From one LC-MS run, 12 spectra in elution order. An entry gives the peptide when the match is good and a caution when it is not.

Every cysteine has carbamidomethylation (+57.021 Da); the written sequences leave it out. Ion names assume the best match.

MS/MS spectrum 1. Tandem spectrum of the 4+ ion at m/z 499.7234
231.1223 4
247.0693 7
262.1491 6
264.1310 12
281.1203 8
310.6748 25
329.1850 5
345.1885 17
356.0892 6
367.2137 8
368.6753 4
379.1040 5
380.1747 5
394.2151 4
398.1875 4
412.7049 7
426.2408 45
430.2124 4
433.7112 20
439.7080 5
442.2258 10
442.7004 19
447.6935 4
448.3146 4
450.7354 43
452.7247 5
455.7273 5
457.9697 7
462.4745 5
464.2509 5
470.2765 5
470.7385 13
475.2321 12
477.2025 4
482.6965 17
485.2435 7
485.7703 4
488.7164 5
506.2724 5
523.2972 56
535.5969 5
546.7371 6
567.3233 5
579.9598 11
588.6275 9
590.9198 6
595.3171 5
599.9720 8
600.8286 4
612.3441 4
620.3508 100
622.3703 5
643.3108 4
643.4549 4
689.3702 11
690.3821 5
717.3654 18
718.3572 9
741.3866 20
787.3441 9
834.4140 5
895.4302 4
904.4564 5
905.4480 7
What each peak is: y5 at 612.3441 | y6 +E at 741.3866 | y7 +Y at 904.4564 | y7 2+ at 452.7247 | b3 +TS[Phospho]S at 356.0892 | b9 2+ at 546.7371 | y3-H2O at 367.2137 | y5-NH3 at 595.3171 | b8-H3PO4 at 895.4302 | precursor-H3PO4 4+ at 475.2321
First choice: TS[Phospho]SKHKEDVYENLHTK, probability 40%; else TSS[Phospho]KHKEDVYENLHTK, probability 30%; else T[Phospho]SSKHKEDVYENLHTK, probability 20%
The doubt is over which residue is modified.
Protein: Tyrosine-protein phosphatase non-receptor type 6 (PTPN6, P29350)
Protein positions: 555-570
Measured neutral mass: 1994.864 Da

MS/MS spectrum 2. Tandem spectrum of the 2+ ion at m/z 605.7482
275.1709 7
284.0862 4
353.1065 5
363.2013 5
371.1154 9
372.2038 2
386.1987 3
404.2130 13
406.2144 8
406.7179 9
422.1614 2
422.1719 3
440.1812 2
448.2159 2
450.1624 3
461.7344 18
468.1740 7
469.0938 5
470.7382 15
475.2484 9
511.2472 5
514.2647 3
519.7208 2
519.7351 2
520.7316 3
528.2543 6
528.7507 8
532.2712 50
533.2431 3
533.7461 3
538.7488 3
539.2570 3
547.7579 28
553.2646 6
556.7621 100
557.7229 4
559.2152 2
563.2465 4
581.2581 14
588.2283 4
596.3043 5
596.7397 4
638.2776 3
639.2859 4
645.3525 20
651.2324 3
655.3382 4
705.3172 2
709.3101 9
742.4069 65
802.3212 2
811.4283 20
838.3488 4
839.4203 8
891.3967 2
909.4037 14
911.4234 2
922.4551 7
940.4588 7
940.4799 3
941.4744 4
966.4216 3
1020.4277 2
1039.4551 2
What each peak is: y3 +GAK at 275.1709 | y4 +E at 404.2130 | y5 +A at 475.2484 | y6 +G at 532.2712 | y7 +L at 645.3525 | y8 +P at 742.4069 | y9 +S[Phospho] at 909.4037 | b4 at 469.0938 | y4-H2O at 386.1987 | y6-H2O at 514.2647 | y9-H3PO4 at 811.4283 | y9-H2O at 891.3967 | y9-H3PO4 2+ at 406.2144 | y10-H3PO4 at 940.4799 | y10-H2O at 1020.4277 | y10-H3PO4 2+ at 470.7382 | y11-H3PO4 2+ at 528.2543 | b3-H2O at 284.0862 | b4-H3PO4 at 371.1154 | b5-H3PO4 at 468.1740 | b6-H3PO4 at 581.2581 | b7-H3PO4 at 638.2776 | b8-H3PO4 at 709.3101 | b9-H3PO4 at 838.3488 | b11-H3PO4 at 966.4216 | precursor-H3PO4 2+ at 556.7621 | precursor-H2O 2+ at 596.7397 | y11-H3PO4 2+ isotope at 528.7507
First choice: GDES[Phospho]PLGAEGAK, probability 99%
Protein: Paralemmin-3 (PALM3, A6NDB9)
Protein positions: 372-383
Measured neutral mass: 1209.482 Da

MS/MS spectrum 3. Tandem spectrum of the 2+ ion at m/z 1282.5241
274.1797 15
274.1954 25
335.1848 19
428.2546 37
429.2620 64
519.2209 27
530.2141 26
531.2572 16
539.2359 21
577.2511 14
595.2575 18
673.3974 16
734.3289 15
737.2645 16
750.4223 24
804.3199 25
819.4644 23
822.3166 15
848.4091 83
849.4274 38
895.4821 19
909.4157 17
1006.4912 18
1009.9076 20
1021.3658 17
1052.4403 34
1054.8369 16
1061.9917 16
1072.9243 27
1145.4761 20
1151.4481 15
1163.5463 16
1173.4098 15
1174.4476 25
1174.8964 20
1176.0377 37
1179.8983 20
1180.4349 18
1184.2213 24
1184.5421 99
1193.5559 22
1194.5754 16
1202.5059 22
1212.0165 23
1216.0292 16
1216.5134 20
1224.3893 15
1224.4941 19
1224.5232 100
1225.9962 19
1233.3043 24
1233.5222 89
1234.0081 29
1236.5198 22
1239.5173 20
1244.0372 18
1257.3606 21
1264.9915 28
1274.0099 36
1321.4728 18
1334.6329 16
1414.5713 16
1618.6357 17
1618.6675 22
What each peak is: y2 +VR at 274.1797 | y4 +PG at 428.2546 | y5 +S[Phospho] at 595.2575 | y7 +PR at 848.4091 | b6 at 530.2141 | b8 +YE at 822.3166 | b11 +NQS at 1151.4481 | y5-H2O at 577.2511 | y6-NH3 at 734.3289 | y7-H3PO4 at 750.4223 | y18-H2O 2+ at 1072.9243 | b8-H2O at 804.3199 | b16-H3PO4 at 1618.6675 | precursor-H3PO4 2+ at 1233.5222 | precursor-NH3 2+ at 1274.0099
First choice: AASDGQYENQSPEATS[Phospho]PRS[Phospho]PGVR, probability 90%
Protein: Tensin-1 (TNS1, Q9HBL0)
Protein positions: 1022-1044
Measured neutral mass: 2563.034 Da

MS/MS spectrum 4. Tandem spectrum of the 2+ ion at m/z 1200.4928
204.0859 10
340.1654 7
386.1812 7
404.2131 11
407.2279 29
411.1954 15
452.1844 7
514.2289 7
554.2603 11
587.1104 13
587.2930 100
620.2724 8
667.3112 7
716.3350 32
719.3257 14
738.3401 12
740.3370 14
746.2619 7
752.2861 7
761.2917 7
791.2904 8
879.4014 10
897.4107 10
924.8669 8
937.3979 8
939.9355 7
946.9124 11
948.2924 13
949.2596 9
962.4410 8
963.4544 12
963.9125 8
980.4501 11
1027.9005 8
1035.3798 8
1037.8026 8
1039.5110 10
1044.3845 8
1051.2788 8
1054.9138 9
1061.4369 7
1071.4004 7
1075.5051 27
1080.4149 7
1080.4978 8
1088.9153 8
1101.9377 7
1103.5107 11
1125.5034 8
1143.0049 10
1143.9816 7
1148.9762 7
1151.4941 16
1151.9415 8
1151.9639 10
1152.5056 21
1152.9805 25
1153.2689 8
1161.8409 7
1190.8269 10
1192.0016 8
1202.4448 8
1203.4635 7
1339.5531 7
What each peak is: y3 +PYK at 407.2279 | y11 at 1075.5051 | y13 +PS[Phospho] at 1339.5531 | b10 at 1061.4369 | y18-H3PO4 2+ at 937.3979 | y19-H2O 2+ at 1027.9005 | b5-H2O at 411.1954 | b8-H3PO4 at 738.3401 | b10-H3PO4 at 963.4544 | b10-NH3 at 1044.3845 | precursor-H3PO4 2+ at 1151.4941 | precursor-NH3 2+ at 1192.0016
First choice: GQAATPET[Phospho]PQPS[Phospho]PPGGSGSEPYK, probability 40%; else GQAAT[Phospho]PETPQPS[Phospho]PPGGSGSEPYK, probability 20%
The doubt is over which residue is modified.
Measured neutral mass: 2398.971 Da

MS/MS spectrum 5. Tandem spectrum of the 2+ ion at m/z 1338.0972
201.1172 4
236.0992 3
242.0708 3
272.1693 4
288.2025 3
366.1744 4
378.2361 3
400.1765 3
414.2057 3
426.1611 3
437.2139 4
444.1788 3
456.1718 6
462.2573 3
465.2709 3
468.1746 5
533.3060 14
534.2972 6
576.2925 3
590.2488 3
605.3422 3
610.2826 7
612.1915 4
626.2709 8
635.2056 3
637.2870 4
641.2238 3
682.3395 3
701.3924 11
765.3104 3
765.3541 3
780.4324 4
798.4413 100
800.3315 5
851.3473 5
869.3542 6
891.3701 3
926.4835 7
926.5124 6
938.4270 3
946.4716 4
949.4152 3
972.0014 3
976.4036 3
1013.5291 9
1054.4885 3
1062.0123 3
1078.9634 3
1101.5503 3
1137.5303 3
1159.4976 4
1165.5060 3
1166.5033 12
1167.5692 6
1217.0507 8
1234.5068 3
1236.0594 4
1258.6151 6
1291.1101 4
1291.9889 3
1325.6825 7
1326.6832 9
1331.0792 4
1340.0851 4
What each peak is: y2 +LR at 288.2025 | y5 +ASS at 533.3060 | y7 +PA at 701.3924 | y8 +P at 798.4413 | y9 +Q at 926.5124 | y10 +S at 1013.5291 | y13 +PSQ at 1325.6825 | y18 2+ at 938.4270 | b4 at 456.1718 | b8 at 800.3315 | y8-H2O at 780.4324 | y23-NH3 2+ at 1159.4976 | y24-H3PO4 2+ at 1167.5692 | b9-H2O at 869.3542 | b12-H2O at 1165.5060 | b12-NH3 at 1166.5033 | y13 isotope at 1326.6832
First choice: DQPDGSSLSPAQS[Phospho]PSQSQPPAASSLR, probability 55%; else DQPDGSSLS[Phospho]PAQSPSQSQPPAASSLR, probability 35%
The doubt is over which residue is modified.
Protein: Myosin phosphatase Rho-interacting protein (MPRIP, Q6WCQ1)
Protein positions: 212-237
Measured neutral mass: 2674.180 Da

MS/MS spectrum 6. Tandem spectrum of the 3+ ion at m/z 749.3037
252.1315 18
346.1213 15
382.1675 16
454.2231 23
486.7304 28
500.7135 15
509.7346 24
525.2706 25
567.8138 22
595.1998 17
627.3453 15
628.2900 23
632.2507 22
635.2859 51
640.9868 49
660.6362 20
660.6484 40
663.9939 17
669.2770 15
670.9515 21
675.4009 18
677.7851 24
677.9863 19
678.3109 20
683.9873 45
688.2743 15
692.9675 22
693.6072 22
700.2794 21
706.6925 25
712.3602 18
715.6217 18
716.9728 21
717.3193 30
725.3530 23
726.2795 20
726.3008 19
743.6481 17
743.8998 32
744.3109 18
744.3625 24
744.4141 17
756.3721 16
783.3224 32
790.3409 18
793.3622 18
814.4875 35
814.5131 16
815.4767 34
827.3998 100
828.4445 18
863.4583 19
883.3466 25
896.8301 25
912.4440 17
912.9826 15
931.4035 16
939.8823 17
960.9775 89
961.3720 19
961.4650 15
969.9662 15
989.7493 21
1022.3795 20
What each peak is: y5 at 627.3453 | y8 2+ +SEE at 486.7304 | y14 2+ at 896.8301 | y11-H3PO4 2+ at 669.2770 | y13-H3PO4 2+ at 783.3224 | y15-H3PO4 2+ at 883.3466 | b3-H2O at 252.1315 | precursor-NH3 3+ at 743.6481
First choice: APTLAELDS[Phospho]S[Phospho]ESEEETLHK, probability 35%; else APTLAELDSS[Phospho]ES[Phospho]EEETLHK, probability 25%; else APTLAELDS[Phospho]SES[Phospho]EEETLHK, probability 25%
The doubt is over which residue is modified.
Protein: Protein spire homolog 1 (SPIRE1, Q08AE8)
Protein positions: 456-474
Measured neutral mass: 2244.889 Da

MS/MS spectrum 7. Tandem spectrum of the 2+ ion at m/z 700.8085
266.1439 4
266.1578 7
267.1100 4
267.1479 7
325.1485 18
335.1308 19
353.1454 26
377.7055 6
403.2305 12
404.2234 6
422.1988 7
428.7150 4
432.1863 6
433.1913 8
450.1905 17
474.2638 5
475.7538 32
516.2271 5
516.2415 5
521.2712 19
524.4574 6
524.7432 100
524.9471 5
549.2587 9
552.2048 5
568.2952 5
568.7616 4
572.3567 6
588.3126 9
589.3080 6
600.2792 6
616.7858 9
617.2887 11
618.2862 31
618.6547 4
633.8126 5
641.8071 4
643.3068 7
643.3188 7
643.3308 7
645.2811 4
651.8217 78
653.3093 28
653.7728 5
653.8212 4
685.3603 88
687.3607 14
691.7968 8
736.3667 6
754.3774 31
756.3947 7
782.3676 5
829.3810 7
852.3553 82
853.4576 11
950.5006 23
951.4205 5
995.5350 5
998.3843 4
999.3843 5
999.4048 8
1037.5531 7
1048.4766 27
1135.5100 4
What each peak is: y3 +LDR at 403.2305 | y4 +A at 474.2638 | y5 +N at 588.3126 | y6 +P at 685.3603 | y7 +S[Phospho] at 852.3553 | y8 +V at 951.4205 | y9 +P at 1048.4766 | y9 2+ at 524.7432 | y10 +S at 1135.5100 | y11 2+ +P at 616.7858 | b4 at 353.1454 | b5 +P at 450.1905 | b6 +V at 549.2587 | b10 at 998.3843 | y7-H3PO4 at 754.3774 | y8-H3PO4 at 853.4576 | y9-H3PO4 at 950.5006 | y9-H3PO4 2+ at 475.7538 | y9-NH3 2+ at 516.2271 | y10-H3PO4 at 1037.5531 | b4-H2O at 335.1308 | b5-H2O at 432.1863 | b7-H3PO4 at 618.2862 | b9-H3PO4 at 829.3810 | a4 at 325.1485 | a5 at 422.1988 | a6 at 521.2712 | precursor-H3PO4 2+ at 651.8217 | precursor-H2O 2+ at 691.7968 | y11 2+ isotope at 617.2887 | b10 isotope at 999.3843
First choice: [Gln->pyro-Glu]-QGPSPVS[Phospho]PNALDR, probability 99%
Protein: Disabled homolog 2-interacting protein (DAB2IP, Q5VWQ8)
Protein positions: 989-1001
Measured neutral mass: 1399.602 Da

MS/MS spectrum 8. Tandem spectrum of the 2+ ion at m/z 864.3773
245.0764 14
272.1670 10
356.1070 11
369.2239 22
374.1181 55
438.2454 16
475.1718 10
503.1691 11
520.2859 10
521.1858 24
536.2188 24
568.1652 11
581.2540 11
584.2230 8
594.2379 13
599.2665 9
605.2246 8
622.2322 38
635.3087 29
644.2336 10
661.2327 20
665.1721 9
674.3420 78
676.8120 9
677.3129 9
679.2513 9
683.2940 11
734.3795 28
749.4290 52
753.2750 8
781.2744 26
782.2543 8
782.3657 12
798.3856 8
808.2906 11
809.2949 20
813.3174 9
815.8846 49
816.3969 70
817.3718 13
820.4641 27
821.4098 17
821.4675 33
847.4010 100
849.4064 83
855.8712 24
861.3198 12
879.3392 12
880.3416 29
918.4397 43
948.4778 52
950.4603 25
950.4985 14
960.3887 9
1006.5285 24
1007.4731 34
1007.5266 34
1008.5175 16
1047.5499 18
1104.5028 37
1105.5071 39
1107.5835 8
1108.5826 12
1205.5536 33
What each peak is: y4 at 520.2859 | y5 +D at 635.3087 | y6 +V at 734.3795 | b5 at 568.1652 | b7 +NV at 781.2744 | b8 +V at 880.3416 | b6-H3PO4 at 584.2230 | b6-NH3 at 665.1721 | b7-H3PO4 at 683.2940 | b8-H3PO4 at 782.3657 | a7 at 753.2750 | precursor-NH3 2+ at 855.8712
First choice: S[Phospho]PSTDNVVNVDFTPR, probability 65%; else SPS[Phospho]TDNVVNVDFTPR, probability 15%; else SPST[Phospho]DNVVNVDFTPR, probability 10%
The doubt is over which residue is modified.
Protein: Sodium/hydrogen exchanger 3 (SLC9A3, P48764)
Protein positions: 561-575
Measured neutral mass: 1726.740 Da

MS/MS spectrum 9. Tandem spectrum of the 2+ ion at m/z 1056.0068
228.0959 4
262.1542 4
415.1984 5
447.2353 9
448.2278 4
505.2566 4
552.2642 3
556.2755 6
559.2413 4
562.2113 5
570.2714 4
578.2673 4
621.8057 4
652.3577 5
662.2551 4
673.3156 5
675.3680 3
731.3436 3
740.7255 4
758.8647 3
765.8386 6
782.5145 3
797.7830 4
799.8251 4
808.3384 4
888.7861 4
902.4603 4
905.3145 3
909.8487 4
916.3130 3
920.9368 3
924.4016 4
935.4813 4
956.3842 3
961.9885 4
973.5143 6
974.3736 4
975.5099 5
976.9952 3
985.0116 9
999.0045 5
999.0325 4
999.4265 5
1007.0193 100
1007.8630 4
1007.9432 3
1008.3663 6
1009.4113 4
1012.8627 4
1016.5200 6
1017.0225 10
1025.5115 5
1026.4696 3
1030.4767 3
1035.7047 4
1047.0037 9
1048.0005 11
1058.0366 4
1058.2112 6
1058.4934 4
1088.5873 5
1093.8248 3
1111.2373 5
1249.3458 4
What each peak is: y2 +SR at 262.1542 | y4 +GQ at 447.2353 | y8 at 902.4603 | y9 +A at 973.5143 | b5-H3PO4 at 556.2755 | precursor-H3PO4 2+ at 1007.0193 | precursor-H2O 2+ at 1047.0037
First choice: T[Phospho]RTSQEELLAEVVQGQSR, probability 40%; else TRTS[Phospho]QEELLAEVVQGQSR, probability 35%; else TRT[Phospho]SQEELLAEVVQGQSR, probability 15%
The doubt is over which residue is modified.
Protein: Zinc finger CCCH domain-containing protein 14 (ZC3H14, Q6PJT7)
Protein positions: 387-404
Measured neutral mass: 2109.999 Da

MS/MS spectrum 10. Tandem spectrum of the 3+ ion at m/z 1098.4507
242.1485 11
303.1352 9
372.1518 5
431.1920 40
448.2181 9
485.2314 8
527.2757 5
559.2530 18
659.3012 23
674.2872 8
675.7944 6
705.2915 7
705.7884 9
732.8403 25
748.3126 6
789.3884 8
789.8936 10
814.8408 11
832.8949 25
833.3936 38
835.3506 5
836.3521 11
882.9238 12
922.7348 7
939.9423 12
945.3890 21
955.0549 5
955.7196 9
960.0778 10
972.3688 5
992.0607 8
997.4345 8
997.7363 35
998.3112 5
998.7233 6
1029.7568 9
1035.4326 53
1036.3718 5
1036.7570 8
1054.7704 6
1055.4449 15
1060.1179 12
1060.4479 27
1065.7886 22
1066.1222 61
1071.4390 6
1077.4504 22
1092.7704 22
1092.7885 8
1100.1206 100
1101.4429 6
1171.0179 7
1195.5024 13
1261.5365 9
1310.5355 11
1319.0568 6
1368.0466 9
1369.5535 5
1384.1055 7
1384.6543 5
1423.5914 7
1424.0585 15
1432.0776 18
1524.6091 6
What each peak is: y11 2+ at 659.3012 | y12 2+ +F at 732.8403 | y13 2+ +L at 789.3884 | y14 2+ +S at 832.8949 | y16 2+ +DV at 939.9423 | y22 2+ at 1310.5355 | y23 2+ +D at 1368.0466 | y24 2+ +Q at 1432.0776 | y24 3+ at 955.0549 | y25 3+ +Q at 997.7363 | y26 3+ +L at 1035.4326 | b2 +[Acetyl]-M[Oxidation]L at 303.1352 | b3 +Q at 431.1920 | b4 +Q at 559.2530 | b5 +D at 674.2872 | y22-H3PO4 2+ at 1261.5365 | y23-H3PO4 2+ at 1319.0568 | b8-H3PO4 at 972.3688 | precursor-H3PO4 3+ at 1065.7886 | precursor-NH3 3+ at 1092.7704 | internal-QQD at 372.1518 | internal-LQQD at 485.2314 | y13 2+ isotope at 789.8936 | y14 2+ isotope at 833.3936 | precursor-H3PO4 3+ isotope at 1066.1222
First choice: [Acetyl]-M[Oxidation]LQQDS[Phospho]NDDTEDVSLFDAEEETTNRPR, probability 55%; else [Acetyl]-M[Oxidation]LQQDSNDDT[Phospho]EDVSLFDAEEETTNRPR, probability 35%
The doubt is over which residue is modified.
Measured neutral mass: 3292.330 Da

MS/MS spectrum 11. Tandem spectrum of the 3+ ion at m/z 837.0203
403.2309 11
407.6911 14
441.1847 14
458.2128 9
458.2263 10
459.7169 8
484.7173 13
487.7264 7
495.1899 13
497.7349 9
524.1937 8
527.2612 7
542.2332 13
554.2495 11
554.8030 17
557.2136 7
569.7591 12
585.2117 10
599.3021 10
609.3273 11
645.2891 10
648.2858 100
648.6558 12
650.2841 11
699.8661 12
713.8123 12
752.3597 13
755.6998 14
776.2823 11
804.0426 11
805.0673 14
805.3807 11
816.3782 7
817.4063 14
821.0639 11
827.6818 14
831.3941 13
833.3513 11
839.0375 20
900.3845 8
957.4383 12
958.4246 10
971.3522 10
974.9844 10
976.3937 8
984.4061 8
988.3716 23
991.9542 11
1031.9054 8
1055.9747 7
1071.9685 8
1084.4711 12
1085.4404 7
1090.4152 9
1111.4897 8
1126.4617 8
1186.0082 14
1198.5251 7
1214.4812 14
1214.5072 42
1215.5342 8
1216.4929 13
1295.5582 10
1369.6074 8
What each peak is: y8 at 988.3716 | y10 +PL at 1198.5251 | y11 +P at 1295.5582 | y11 2+ at 648.2858 | y12 2+ +M at 713.8123 | b9 2+ at 542.2332 | b10 +M at 1214.5072 | y8-NH3 at 971.3522 | y11-H3PO4 2+ at 599.3021 | b13-H2O 2+ at 752.3597
First choice: VLGHSDQCWMPPLPS[Phospho]PSSDYR, probability 25%; else VLGHSDQCWMPPLPSPSSDY[Phospho]R, probability 20%; else VLGHSDQCWMPPLPSPSS[Phospho]DYR, probability 5%; else VLGHSDQCWMPPLPSPS[Phospho]SDYR, probability 5%
The doubt is over which residue is modified.
Measured neutral mass: 2508.039 Da

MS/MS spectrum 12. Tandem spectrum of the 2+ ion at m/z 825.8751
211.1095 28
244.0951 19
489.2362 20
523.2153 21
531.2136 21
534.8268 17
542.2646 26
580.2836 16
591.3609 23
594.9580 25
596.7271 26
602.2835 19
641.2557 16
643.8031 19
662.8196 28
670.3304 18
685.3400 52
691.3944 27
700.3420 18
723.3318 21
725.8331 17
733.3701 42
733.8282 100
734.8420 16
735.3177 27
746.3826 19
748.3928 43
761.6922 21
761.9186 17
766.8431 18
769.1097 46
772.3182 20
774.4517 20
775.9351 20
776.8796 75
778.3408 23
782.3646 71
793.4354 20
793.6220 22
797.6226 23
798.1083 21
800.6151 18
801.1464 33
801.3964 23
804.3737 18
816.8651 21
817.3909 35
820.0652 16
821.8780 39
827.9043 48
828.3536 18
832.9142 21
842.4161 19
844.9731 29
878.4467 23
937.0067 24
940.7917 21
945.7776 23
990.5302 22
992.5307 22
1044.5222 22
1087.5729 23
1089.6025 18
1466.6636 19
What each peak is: y7 at 774.4517 | y9 +TD at 990.5302 | y10 +P at 1087.5729 | y13 +PDS[Phospho] at 1466.6636 | y13 2+ at 733.8282 | y14 2+ +P at 782.3646 | y14-H3PO4 2+ at 733.3701 | precursor-H3PO4 2+ at 776.8796 | precursor-H2O 2+ at 816.8651
First choice: SPPDS[Phospho]PTDALMQLAK, probability 90%
Protein: Isoform 2 of Talin-1 (TLN1, Q9Y490-2)
Protein positions: 676-690
Measured neutral mass: 1649.736 Da

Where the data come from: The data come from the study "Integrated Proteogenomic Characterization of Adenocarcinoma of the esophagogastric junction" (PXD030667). Species of origin: Homo sapiens. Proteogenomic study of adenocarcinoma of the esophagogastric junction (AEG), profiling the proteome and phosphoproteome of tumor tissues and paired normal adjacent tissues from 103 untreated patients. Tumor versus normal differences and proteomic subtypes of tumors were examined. Protease used: trypsin. Note that the instrument was autoflex.